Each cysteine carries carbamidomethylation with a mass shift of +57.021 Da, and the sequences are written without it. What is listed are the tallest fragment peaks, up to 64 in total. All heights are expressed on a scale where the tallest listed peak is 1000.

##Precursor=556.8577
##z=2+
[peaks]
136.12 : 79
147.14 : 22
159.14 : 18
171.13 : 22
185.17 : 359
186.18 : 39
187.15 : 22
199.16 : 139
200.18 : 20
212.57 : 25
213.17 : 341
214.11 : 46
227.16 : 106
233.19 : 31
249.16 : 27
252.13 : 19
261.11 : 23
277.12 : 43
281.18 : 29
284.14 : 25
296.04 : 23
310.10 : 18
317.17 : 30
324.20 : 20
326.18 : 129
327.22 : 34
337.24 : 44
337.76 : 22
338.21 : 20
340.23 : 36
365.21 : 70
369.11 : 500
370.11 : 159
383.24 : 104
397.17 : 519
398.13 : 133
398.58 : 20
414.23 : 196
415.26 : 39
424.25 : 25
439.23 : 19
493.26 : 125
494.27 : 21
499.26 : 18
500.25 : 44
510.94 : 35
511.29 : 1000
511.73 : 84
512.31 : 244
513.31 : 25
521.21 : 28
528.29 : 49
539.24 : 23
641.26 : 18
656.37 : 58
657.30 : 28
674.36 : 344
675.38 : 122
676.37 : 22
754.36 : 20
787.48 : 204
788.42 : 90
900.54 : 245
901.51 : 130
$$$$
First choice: VLLLYPPGLK
Estimated probability: 99%
Not ruled out: nothing close
Chemical formula: C56H93N11O12; Calculated mass: 1111.7005 Da; Mass error: +0.3 ppm; Explained intensity: 54%; Cleavages seen: 7 of 9; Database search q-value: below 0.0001; Source protein: AMP-dependent synthetase and ligase (Tery_2109, Q113H9); Residues: 62-71
Assignments:
136.12,immonium Y
147.14,y1
185.17,a2
213.17,b2
317.17,y3
326.18,b3
337.76,y6++
414.23,y4
415.26,y4 isotope
493.26,y5-H2O
511.29,y5
656.37,y6-H2O
674.36,y6
675.38,y6 isotope
787.48,y7
788.42,y7 isotope
900.54,y8
901.51,y8 isotope

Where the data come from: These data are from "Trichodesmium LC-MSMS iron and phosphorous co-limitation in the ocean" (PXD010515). The sample analysed here came from Trichodesmium erythraeum IMS101. The sample: strain: IMS101. The peptides come from proteins digested with trypsin. Acquired on Orbitrap Fusion. Fragment tolerance: 0.5 m/z.